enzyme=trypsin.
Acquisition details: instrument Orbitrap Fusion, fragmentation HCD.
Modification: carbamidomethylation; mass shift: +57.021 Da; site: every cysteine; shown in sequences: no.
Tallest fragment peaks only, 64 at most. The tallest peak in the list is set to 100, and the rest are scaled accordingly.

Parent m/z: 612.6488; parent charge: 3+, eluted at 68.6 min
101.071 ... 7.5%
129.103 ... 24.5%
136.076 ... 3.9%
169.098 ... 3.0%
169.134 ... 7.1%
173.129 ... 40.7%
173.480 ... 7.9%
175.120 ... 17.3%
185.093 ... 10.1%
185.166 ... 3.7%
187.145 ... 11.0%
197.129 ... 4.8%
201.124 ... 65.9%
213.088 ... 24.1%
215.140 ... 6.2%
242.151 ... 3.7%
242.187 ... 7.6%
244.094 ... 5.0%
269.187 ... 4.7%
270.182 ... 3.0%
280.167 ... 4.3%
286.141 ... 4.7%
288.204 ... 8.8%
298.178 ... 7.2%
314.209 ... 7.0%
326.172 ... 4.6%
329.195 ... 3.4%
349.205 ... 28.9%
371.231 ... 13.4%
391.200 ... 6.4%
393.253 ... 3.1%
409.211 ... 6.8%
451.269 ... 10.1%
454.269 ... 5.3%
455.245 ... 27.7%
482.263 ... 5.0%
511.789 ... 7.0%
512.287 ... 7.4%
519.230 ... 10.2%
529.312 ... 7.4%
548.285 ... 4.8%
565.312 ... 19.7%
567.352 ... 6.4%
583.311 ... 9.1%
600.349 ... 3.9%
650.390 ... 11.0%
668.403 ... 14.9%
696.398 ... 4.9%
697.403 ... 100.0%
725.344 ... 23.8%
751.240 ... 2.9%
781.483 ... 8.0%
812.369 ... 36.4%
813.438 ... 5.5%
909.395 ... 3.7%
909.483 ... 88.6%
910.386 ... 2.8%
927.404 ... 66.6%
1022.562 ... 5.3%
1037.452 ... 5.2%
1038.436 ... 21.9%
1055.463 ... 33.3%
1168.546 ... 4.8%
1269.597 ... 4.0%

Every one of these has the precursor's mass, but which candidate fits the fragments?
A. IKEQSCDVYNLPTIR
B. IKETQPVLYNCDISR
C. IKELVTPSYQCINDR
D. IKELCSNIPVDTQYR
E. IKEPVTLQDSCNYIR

IKEPVTLQDSCNYIR, labeled E. Ion matches (b and y): 4 for A, 4 for B, 5 for C, 4 for D and 15 for E.

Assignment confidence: 0.99
What each peak is: {"imm. Q": 101.071, "imm. Y": 136.076, "y1": 175.120, "b2": 242.187, "int. PVT-18": 280.167, "y2": 288.204, "int. PVT": 298.178, "int. EPV": 326.172, "b3": 371.231, "int. NYI": 391.200, "y3": 451.269, "int. KEPV": 454.269, "y8-18(2+)": 519.230, "y4-17": 548.285, "y4": 565.312, "b5": 567.352, "b6-18": 650.390, "b6": 668.403, "y5": 725.344, "b7": 781.483, "y6": 812.369, "y7-18": 909.395, "y7": 927.404, "y8-18": 1037.452, "y8-17": 1038.436, "y8": 1055.463, "y9": 1168.546, "y10": 1269.597}
Likely interfering peptide: SLLPDPASLGPR [z=2] - b2 201.124, b3 314.209, y3 329.195, y5 529.312, y6 600.349, y7 697.403, y9 909.483, y10 1022.562